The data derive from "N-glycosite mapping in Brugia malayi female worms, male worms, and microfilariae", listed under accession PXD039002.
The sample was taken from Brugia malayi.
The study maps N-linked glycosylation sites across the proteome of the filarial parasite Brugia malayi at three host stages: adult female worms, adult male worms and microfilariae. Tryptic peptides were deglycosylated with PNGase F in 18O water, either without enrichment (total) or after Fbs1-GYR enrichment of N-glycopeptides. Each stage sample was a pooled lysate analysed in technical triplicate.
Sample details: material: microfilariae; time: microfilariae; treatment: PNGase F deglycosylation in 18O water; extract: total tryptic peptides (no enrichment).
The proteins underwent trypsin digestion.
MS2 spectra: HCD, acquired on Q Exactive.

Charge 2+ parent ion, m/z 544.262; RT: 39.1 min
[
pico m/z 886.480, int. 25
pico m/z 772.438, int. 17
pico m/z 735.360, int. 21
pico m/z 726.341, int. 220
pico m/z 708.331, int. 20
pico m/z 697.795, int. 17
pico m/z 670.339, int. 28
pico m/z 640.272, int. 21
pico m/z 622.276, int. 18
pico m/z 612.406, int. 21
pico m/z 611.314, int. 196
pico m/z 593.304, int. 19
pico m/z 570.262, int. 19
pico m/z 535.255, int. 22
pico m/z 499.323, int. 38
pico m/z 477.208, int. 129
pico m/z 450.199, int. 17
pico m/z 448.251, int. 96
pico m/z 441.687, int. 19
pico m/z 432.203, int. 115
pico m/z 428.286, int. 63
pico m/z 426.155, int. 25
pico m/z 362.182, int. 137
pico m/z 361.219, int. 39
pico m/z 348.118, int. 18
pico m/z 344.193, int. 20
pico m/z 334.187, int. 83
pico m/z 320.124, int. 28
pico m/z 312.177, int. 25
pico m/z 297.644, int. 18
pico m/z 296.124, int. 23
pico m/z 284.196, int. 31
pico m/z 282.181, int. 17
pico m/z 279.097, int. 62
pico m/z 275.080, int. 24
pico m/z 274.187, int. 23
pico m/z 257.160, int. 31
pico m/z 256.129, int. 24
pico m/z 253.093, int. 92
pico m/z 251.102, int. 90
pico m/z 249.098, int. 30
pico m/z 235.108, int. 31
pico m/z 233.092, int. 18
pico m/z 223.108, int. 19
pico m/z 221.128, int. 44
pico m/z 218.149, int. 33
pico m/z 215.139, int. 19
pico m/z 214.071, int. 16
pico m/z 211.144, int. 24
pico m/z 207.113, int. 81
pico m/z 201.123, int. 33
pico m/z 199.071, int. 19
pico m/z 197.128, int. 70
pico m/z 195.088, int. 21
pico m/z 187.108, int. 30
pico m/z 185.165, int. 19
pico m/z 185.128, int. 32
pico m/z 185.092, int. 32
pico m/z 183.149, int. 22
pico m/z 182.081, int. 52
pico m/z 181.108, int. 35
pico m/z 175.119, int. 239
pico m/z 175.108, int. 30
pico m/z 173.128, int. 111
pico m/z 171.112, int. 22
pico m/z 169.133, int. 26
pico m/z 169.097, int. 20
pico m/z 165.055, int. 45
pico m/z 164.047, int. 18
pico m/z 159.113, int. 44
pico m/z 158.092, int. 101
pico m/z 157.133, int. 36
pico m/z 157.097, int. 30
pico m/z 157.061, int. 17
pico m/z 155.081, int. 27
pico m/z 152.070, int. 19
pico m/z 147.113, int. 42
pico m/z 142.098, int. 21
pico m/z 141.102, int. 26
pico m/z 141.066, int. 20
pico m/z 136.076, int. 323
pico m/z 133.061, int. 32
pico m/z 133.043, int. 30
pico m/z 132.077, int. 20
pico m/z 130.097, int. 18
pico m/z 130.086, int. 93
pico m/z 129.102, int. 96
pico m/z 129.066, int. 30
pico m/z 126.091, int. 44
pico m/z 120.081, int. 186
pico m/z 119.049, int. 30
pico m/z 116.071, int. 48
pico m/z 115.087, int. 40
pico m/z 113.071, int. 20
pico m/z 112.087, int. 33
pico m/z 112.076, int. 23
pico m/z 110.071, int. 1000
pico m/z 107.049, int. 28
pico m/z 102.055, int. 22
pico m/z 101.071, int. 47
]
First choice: [-17.0265]-QLHDYSSVR
How sure: 99%
Formula: C47H70N14O16
Calculated mass: 1086.5094 Da
Explained intensity: 61%
Bond coverage: 7 of 8
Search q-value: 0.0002
Annotation: 101.071 (imm Q); 110.071 (imm H); 112.087 (imm R-NH3); 136.076 (imm Y); 158.092 (y1-NH3+); 159.113 (int SV-CO); 169.097 (int SV-H2O); 175.119 (y1+); 187.108 (int SV); 197.128 (a2+); 207.113 (b2-H2O+); 223.108 (int YS-CO); 233.092 (int YS-H2O); 251.102 (int YS); 253.093 (int HD); 257.160 (y2-NH3+); 274.187 (y2+); 279.097 (int DY); 297.644 (y5-NH3++); 334.187 (a3+); 344.193 (y3-NH3+); 361.219 (y3+); 362.182 (b3+); 432.203 (y7++); 448.251 (y4+); 477.208 (b4+); 535.255 (prec-H2O++); 593.304 (y5-H2O+); 611.314 (y5+); 640.272 (b5+); 708.331 (y6-H2O+); 726.341 (y6+)